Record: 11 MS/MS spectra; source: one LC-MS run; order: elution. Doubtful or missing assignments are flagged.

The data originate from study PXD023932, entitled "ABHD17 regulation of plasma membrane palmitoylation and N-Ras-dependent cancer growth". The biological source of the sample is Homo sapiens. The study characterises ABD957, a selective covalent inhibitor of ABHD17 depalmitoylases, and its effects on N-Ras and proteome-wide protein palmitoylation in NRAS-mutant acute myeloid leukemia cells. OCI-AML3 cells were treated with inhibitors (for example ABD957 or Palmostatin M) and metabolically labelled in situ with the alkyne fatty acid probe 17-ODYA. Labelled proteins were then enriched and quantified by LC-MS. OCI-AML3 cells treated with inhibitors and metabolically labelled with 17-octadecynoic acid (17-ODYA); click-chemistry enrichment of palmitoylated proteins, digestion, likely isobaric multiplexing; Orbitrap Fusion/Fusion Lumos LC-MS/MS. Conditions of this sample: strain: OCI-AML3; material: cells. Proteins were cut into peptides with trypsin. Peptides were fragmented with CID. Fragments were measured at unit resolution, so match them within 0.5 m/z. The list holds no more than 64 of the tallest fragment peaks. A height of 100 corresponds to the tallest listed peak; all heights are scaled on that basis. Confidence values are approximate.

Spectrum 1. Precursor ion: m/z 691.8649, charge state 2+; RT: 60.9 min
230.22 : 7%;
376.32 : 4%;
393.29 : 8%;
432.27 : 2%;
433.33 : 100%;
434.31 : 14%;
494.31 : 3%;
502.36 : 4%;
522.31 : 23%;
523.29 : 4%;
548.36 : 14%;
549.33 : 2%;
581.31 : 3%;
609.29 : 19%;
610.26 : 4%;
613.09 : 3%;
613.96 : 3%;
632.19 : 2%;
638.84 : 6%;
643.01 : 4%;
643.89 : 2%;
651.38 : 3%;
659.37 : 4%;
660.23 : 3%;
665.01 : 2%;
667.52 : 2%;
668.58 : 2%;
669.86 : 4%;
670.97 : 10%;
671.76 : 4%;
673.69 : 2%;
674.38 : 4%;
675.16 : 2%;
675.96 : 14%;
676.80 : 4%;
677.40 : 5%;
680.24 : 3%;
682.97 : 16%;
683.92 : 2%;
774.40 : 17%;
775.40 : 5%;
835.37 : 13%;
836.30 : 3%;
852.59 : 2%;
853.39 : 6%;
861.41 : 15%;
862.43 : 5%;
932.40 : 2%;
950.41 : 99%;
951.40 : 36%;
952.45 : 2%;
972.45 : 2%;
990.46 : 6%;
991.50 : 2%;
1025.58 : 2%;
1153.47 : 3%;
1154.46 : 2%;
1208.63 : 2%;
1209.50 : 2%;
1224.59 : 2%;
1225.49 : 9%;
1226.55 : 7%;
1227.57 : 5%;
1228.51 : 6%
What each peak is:
y1 +K[TMT6plex] 376.32
y2 +G 433.33
y3 +N[Deamidated] 548.36
y4 +E 677.40
y5 +P 774.40
y6 +S 861.41
b1 +[TMT6plex]-Y 393.29
b2 +E 522.31
b3 +S 609.29
b5 +PE 835.37
b6 +N[Deamidated] 950.41
y4-H2O 659.37
y7-H2O 972.45
b6-H2O 932.40
a2 494.31
a3 581.31
precursor-H2O²⁺ 682.97
y2 13C 434.31
b2 13C 523.29
y3 13C 549.33
b3 13C 610.26
y5 13C 775.40
b5 13C 836.30
y6 13C 862.43
b6 13C 951.40
Peptide matches:
  [TMT6plex]-YESPEN[Deamidated]GK[TMT6plex]: 0.99
Matched intensity: 74%

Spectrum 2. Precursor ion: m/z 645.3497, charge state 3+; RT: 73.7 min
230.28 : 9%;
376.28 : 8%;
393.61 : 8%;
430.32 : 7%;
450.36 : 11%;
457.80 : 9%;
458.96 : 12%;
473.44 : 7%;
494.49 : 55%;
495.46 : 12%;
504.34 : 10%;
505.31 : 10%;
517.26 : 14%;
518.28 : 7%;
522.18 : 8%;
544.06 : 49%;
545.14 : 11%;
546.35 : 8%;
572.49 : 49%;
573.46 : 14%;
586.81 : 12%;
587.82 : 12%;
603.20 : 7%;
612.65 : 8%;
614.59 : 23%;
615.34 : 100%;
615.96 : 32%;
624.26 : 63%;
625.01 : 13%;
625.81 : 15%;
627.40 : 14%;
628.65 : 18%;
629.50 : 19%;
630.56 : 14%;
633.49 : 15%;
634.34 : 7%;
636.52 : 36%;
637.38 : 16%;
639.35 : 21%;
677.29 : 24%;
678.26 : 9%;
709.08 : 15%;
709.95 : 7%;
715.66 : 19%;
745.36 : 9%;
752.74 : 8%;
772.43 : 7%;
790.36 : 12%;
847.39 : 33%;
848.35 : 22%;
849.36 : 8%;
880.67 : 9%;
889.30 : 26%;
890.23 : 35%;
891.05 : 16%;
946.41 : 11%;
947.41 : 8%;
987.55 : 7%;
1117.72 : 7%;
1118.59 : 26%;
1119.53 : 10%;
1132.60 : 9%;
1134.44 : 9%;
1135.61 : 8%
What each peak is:
y4 430.32
y5 +S 517.26
y6 +C[Carbamidomethyl] 677.29
y7 +I 790.36
y8 +G 847.39
y9 +V 946.41
y14²⁺ 715.66
b2 +[TMT6plex]-HH 504.34
b6²⁺ 458.96
b7 +A 987.55
b7²⁺ 494.49
b8²⁺ +V 544.06
b9²⁺ +G 572.49
b11²⁺ +IC[Carbamidomethyl] 709.08
b12²⁺ +S 752.74
y7-H2O 772.43
precursor-H2O³⁺ 639.35
y6 13C 678.26
y8 13C 848.35
Peptide matches:
  [TMT6plex]-HHPTTLAVGIC[Carbamidomethyl]SPASR selected as M+1: 0.99
Matched intensity: 34%

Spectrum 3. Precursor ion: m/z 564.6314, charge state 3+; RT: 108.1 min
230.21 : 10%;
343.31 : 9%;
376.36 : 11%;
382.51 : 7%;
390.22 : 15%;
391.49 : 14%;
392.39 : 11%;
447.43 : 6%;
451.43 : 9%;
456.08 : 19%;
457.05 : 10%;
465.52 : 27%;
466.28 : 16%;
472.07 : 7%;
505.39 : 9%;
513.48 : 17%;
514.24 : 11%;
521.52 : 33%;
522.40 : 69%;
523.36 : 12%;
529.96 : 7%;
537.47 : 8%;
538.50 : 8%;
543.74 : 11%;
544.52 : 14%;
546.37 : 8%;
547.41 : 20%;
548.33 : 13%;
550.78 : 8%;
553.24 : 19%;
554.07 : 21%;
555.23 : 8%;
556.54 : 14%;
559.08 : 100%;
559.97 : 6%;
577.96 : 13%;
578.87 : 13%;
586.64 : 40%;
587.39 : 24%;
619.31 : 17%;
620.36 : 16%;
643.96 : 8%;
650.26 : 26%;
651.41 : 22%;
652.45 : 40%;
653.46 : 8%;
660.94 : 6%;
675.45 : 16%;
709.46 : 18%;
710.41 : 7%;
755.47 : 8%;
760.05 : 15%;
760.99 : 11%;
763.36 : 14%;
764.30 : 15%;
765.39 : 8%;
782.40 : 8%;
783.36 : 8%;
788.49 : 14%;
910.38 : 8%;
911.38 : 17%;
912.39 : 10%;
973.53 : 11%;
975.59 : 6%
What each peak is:
y3 +NTR 390.22
y5 +EM 650.26
y6 +L 763.36
y7 +F 910.38
y8²⁺ +Y 537.47
b3 +K[TMT6plex]NF 619.31
b4 +Y 782.40
b5²⁺ +F 465.52
b6²⁺ +L 521.52
b7²⁺ +E 586.64
Peptide matches:
  K[TMT6plex]NFYFLEMNTR: 0.75

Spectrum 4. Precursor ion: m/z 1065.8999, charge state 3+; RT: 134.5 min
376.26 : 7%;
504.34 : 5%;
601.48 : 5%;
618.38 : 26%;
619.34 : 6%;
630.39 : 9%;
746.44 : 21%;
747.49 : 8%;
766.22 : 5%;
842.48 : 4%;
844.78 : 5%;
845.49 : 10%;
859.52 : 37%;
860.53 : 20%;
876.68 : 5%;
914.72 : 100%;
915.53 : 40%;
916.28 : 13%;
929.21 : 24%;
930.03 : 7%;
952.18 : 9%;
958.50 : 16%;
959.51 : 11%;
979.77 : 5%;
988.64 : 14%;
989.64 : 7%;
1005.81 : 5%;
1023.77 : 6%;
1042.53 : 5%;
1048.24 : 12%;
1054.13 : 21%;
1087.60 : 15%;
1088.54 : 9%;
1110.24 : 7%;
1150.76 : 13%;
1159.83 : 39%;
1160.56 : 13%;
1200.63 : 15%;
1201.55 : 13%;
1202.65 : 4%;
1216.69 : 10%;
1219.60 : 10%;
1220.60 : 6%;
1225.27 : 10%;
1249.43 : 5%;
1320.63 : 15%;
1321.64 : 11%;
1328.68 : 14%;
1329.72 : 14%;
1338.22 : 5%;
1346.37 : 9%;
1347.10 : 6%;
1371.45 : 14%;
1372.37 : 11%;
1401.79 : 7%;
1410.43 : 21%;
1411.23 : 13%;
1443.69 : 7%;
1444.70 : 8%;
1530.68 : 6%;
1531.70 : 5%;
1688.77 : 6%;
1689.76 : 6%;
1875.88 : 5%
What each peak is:
y1 +K[TMT6plex] 376.26
y2 +Q 504.34
y3 +N 618.38
y4 +Q 746.44
y5 +L 859.52
y8 +C[Carbamidomethyl]TV 1219.60
y9 +T 1320.63
y13²⁺ 876.68
b4 630.39
b6 +SQ 845.49
b8 +LE 1087.60
b9 +L 1200.63
b10 +Q 1328.68
b11 +D 1443.69
b12 +S 1530.68
b14 +GT 1688.77
b14²⁺ 844.78
b16²⁺ +WT 988.64
b20²⁺ 1225.27
b22²⁺ +QN 1346.37
b23²⁺ +Q 1410.43
y5-NH3 842.48
y7-NH3 1042.53
b15-H2O²⁺ 929.21
b19-H2O²⁺ 1159.83
y6 or b7 958.50
y3 13C 619.34
y4 13C 747.49
y5 13C 860.53
b8 13C 1088.54
y8 13C 1220.60
y9 13C 1321.64
b10 13C 1329.72
b11 13C 1444.70
b12 13C 1531.70
b14 13C 1689.76
Peptide matches:
  [TMT6plex]-TLSVSQLELQDSGTWTC[Carbamidomethyl]TVLQNQK[TMT6plex] selected as M+1: 0.99
Matched intensity: 55%

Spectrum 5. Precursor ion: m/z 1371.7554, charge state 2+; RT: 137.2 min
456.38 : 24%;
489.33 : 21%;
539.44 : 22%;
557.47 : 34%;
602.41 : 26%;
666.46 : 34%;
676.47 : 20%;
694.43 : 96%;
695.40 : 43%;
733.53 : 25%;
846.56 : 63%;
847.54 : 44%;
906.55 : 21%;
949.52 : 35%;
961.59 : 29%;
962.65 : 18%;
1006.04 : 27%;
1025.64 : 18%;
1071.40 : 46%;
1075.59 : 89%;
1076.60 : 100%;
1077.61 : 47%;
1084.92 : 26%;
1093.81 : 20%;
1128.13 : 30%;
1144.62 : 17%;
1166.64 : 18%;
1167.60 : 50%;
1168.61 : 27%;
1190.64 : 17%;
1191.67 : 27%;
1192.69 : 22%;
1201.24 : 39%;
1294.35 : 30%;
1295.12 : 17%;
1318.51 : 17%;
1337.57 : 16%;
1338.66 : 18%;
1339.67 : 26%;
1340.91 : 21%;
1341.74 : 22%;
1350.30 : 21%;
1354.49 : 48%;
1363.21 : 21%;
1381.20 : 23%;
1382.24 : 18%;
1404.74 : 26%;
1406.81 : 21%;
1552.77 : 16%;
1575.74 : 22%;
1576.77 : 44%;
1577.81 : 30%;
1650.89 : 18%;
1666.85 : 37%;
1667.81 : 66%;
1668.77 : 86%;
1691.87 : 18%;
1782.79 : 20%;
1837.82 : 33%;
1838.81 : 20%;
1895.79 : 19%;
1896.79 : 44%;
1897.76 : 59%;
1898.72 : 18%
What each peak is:
y2 +IK[TMT6plex] 489.33
y3 +L 602.41
y4 +M 733.53
y5 +I 846.56
y6 +D 961.59
y7 +N 1075.59
y8 +D 1190.64
y10 +TL 1404.74
y12 +GN 1575.74
y14 +FN[Deamidated] 1837.82
y17²⁺ +HPN 1093.81
b2 +[TMT6plex]-II 456.38
b3 +T 557.47
b4 +H 694.43
b8 1167.60
b10 +GN 1338.66
b12 +TL 1552.77
b13 +D 1667.81
b15 +ND 1896.79
y19-H2O²⁺ 1191.67
b3-H2O 539.44
b4-H2O 676.47
b13-NH3 1650.89
a4 666.46
b4 13C 695.40
y5 13C 847.54
y6 13C 962.65
b8 13C 1168.61
y14 13C 1838.81
b15 13C 1897.76
Peptide matches:
  [TMT6plex]-IITHPNFN[Deamidated]GNTLDNDIMLIK[TMT6plex]: 0.75
  [TMT6plex]-IITHPNFNGN[Deamidated]TLDNDIMLIK[TMT6plex]: 0.15
  [TMT6plex]-IITHPN[Deamidated]FNGNTLDNDIMLIK[TMT6plex]: 0.05

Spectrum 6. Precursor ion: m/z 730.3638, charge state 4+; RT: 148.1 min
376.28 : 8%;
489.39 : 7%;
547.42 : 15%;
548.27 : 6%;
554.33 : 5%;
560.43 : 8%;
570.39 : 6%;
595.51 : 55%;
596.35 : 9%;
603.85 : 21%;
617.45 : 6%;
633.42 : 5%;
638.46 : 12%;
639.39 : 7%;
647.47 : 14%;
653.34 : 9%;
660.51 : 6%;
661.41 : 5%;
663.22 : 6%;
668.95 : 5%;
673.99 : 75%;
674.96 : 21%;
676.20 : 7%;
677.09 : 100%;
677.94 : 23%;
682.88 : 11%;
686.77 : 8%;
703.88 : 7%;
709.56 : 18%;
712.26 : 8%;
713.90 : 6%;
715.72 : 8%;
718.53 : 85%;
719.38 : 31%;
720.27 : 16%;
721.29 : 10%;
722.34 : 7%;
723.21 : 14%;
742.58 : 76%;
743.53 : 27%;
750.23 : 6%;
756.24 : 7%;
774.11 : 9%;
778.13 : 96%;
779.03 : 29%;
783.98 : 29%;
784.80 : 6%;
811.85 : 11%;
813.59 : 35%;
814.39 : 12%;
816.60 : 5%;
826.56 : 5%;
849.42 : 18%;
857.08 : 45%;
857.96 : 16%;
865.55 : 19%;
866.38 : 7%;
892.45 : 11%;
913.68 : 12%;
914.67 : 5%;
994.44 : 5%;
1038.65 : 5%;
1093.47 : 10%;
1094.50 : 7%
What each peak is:
y1 +K[TMT6plex] 376.28
y3 +HF 660.51
y8²⁺ 595.51
y9²⁺ +Y 677.09
y10²⁺ +M 742.58
y11²⁺ +A 778.13
y12²⁺ +A 813.59
y13²⁺ +S 857.08
y14²⁺ +L 913.68
b6 653.34
b9 +PED 994.44
b10 +V 1093.47
b10²⁺ 547.42
b12²⁺ +LS 647.47
b13²⁺ +A 682.88
b14²⁺ +A 718.53
b15²⁺ +M 783.98
b16²⁺ +Y 865.55
b12-H2O²⁺ 638.46
b13-H2O²⁺ 673.99
b14-H2O²⁺ 709.56
Peptide matches:
  HGEEVTPEDVLSAAMYPDVFAHFK[TMT6plex]: 0.99
Matched intensity: 62%

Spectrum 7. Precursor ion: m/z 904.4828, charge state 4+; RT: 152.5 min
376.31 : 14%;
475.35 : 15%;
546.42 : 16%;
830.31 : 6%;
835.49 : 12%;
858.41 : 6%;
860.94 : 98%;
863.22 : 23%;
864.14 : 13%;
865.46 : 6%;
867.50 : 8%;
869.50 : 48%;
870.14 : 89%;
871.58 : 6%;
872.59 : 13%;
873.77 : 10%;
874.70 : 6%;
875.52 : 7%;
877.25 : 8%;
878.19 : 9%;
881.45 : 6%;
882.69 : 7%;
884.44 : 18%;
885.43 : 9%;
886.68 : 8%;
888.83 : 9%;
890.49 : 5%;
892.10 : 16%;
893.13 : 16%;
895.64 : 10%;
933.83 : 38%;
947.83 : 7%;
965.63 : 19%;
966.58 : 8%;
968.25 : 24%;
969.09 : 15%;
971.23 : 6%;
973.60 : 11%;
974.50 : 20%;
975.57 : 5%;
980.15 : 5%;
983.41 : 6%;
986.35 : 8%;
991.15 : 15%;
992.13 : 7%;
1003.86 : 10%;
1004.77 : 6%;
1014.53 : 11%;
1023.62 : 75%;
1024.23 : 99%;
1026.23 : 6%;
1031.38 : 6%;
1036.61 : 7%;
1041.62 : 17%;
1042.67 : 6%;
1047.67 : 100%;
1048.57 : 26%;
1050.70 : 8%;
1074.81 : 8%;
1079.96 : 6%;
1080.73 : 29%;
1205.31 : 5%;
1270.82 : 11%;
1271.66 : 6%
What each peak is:
y1 +K[TMT6plex] 376.31
y2 +V 475.35
y3 +A 546.42
y8 1074.81
b15²⁺ 991.15
b16²⁺ +L 1047.67
b19²⁺ +PM[Oxidation]A 1205.31
b20²⁺ +M 1270.82
y14-H2O²⁺ 872.59
y7 or b6 973.60
Peptide matches:
  [TMT6plex]-LEDSLWVSLTDQHVQLPM[Oxidation]AMTAENLAVK[TMT6plex] selected as M+1: 0.50
  [TMT6plex]-LEDSLWVSLTDQHVQLPMAM[Oxidation]TAENLAVK[TMT6plex] selected as M+1: 0.40

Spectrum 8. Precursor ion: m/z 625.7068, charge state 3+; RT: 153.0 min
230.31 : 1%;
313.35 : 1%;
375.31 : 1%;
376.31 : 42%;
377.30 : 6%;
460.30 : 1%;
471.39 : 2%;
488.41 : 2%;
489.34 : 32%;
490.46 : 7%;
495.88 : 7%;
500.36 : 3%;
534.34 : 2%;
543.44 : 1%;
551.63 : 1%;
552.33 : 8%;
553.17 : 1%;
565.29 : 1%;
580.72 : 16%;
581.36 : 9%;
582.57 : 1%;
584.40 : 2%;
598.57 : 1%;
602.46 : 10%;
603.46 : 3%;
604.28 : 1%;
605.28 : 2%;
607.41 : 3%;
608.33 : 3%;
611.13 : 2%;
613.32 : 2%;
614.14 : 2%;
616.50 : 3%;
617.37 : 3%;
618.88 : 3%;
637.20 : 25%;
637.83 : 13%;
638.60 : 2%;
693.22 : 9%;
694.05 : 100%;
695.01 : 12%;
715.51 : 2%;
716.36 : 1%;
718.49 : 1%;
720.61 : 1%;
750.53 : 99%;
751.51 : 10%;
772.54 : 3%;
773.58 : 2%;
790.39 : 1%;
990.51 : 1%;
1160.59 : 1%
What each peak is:
y1 +K[TMT6plex] 376.31
y2 +L 489.34
y3 +I 602.46
y5 +GL 772.54
b7²⁺ 495.88
b8²⁺ +L 552.33
b9²⁺ +G 580.72
b10²⁺ +L 637.20
b11²⁺ +I 694.05
b12²⁺ +L 750.53
y2-H2O 471.39
y1 13C 377.30
y2 13C 490.46
y3 13C 603.46
y5 13C 773.58
Peptide matches:
  [TMT6plex]-ESLC[Carbamidomethyl]Q[Deamidated]AALGLILK[TMT6plex]: 0.70

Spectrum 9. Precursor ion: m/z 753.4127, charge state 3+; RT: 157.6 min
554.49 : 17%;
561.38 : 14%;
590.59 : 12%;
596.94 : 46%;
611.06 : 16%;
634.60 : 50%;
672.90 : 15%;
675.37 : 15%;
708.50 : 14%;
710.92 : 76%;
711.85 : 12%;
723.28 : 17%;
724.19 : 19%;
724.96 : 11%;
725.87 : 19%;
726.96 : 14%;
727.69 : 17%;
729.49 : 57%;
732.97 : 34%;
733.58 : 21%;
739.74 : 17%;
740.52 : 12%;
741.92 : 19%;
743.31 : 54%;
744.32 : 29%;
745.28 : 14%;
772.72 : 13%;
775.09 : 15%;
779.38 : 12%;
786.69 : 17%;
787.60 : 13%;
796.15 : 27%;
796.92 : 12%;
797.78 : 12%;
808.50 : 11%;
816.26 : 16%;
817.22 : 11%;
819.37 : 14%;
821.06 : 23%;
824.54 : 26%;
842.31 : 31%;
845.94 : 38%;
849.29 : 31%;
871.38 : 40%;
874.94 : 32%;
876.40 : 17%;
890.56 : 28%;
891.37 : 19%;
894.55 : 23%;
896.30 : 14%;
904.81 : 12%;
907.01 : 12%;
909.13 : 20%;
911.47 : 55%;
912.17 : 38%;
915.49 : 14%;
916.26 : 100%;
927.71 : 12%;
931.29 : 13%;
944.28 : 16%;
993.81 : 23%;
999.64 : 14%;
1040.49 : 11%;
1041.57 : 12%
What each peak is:
y6 708.50
y7 +A 779.38
y9 +NF 1040.49
y13²⁺ 725.87
b6 894.55
b15²⁺ 944.28
b16²⁺ +V 993.81
Peptide matches:
  [TMT6plex]-VSDYISPLLNFAAEHVPR selected as M+1: 0.35

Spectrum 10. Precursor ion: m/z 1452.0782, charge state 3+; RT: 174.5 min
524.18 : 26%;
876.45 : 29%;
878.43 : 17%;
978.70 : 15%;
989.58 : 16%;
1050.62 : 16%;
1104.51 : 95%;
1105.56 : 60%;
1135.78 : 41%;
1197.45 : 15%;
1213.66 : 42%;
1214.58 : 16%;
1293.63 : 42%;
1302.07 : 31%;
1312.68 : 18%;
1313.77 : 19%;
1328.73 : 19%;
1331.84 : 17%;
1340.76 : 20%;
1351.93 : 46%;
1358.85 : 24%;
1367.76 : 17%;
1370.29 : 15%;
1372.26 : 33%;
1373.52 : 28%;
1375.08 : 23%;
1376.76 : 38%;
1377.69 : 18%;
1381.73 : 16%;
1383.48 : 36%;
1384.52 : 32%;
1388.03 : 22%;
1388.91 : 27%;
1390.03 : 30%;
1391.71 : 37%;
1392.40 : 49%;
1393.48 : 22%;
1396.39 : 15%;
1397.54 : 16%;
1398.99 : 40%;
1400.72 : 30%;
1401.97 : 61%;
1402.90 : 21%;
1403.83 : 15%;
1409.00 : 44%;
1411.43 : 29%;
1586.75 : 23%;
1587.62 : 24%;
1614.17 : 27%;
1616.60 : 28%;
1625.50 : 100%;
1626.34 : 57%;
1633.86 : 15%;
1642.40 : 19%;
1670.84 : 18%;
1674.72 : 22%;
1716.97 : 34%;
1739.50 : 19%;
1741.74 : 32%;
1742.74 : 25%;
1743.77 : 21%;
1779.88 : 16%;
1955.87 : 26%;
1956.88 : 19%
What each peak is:
y4 524.18
y7 +LLQ 878.43
y9 +TA 1050.62
y10 +Y 1213.66
y11 +V 1312.68
y21²⁺ 1135.78
y30²⁺ 1625.50
y32²⁺ +LD 1739.50
y37³⁺ 1351.93
b6 876.45
b7 +L 989.58
b8 +D 1104.51
b11 +PAQ 1400.72
b12 +W 1586.75
b16 1955.87
b16²⁺ 978.70
b24²⁺ 1372.26
b8 13C 1105.56
y10 13C 1214.58
b12 13C 1587.62
b16 13C 1956.88
Peptide matches:
  [TMT6plex]-ALEAFDLDPAQWGVNVQPYSGSPANLAVYTALLQPHDR selected as M+1: 0.85
Matched intensity: 38%

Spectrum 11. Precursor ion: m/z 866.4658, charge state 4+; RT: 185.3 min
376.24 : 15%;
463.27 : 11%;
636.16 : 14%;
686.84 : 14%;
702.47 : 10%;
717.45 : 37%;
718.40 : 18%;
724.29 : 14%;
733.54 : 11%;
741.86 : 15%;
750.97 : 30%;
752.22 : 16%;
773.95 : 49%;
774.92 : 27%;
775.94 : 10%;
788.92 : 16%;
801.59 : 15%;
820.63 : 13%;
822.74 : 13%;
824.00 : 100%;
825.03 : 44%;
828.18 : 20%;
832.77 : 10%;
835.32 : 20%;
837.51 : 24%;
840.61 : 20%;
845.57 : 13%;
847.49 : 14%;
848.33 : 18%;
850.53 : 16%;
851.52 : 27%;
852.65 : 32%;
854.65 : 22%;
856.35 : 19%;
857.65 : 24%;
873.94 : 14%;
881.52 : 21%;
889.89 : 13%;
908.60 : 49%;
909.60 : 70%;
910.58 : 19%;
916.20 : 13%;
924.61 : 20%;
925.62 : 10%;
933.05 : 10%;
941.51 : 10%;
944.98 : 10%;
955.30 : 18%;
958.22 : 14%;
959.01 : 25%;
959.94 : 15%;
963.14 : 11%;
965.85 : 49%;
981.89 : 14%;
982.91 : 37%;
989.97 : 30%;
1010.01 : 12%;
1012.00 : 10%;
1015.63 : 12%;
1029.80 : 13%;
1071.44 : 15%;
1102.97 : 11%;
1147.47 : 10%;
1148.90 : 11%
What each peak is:
y1 +K[TMT6plex] 376.24
y11²⁺ 750.97
y14²⁺ +GLF 909.60
y15²⁺ +V 959.01
y16²⁺ +L 1015.63
b12²⁺ 717.45
b13²⁺ +L 773.95
b16²⁺ +VGL 908.60
Peptide matches:
  [TMT6plex]-AIGALQEASEAYLVGLFEDTNLC[Carbamidomethyl]AIHAK[TMT6plex]: 0.90
Matched intensity: 21%